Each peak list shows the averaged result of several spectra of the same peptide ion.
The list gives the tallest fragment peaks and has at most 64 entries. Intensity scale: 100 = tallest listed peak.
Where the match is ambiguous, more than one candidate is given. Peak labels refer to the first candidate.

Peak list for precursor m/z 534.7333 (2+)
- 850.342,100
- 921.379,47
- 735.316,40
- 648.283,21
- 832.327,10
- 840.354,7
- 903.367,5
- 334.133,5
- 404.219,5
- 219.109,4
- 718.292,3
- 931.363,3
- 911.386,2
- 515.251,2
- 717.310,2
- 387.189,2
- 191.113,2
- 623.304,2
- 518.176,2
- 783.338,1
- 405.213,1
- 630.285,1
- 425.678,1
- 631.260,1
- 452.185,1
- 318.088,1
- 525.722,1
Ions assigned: y3 at 404.22, y5 at 648.28, y6 at 735.32, y7 at 850.34, y7^2 at 425.68, y8 at 921.38, b2 at 219.11, b3 at 334.13, y3-NH3 at 387.19, y4-H2O at 515.25, y5-NH3 at 631.26, y6-H2O at 717.31, y6-NH3 at 718.29, y7-H2O at 832.33, y8-H2O at 903.37, y8-H2O^2 at 452.19, b5-H2O at 518.18, a2 at 191.11, precursor-H2O^2 at 525.72, internal DSD at 318.09
Potential peptides:
#1 FADSDEQTR - secure
Modifications: none
Molecular formula: C43H65N13O19
Bonds covered: 5 of 8

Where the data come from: The sample was taken from Zea mays. Tandem mass spectra were obtained by CID.